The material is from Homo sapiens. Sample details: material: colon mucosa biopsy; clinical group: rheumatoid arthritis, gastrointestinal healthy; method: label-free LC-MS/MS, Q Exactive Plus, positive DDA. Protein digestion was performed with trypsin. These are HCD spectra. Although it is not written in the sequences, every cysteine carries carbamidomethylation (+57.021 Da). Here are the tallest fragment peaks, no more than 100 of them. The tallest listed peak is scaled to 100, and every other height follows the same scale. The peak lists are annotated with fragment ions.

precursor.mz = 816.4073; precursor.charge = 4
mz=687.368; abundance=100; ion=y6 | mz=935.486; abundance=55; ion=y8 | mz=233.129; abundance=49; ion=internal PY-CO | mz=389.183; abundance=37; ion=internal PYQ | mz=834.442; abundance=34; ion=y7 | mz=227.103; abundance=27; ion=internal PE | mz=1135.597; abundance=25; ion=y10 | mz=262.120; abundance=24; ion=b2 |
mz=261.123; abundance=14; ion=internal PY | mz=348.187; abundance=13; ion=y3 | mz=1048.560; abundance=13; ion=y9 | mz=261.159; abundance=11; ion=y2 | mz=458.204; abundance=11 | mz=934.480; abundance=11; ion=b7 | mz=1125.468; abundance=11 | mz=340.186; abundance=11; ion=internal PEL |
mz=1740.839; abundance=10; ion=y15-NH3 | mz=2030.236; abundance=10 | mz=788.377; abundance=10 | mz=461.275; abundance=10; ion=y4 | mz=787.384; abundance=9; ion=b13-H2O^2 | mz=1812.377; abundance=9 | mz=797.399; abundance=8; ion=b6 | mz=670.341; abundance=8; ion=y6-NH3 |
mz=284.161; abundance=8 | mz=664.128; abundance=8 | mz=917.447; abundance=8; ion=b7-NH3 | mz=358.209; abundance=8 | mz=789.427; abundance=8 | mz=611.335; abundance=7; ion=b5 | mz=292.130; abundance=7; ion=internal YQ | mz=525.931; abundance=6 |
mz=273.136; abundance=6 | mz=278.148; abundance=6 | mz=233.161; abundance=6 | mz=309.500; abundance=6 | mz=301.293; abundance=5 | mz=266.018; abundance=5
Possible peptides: {"FNVLHWHIVDDQSFPYQSITFPELSNK as its M+1 isotope": "highly likely"}
Modifications: none
Calculated monoisotopic mass: 3260.5931 Da
Cleavages seen: 12 of 26
Protein match: Beta-hexosaminidase subunit beta (HEXB, P07686)
Observed mass: 3261.600 Da (M+1 peak)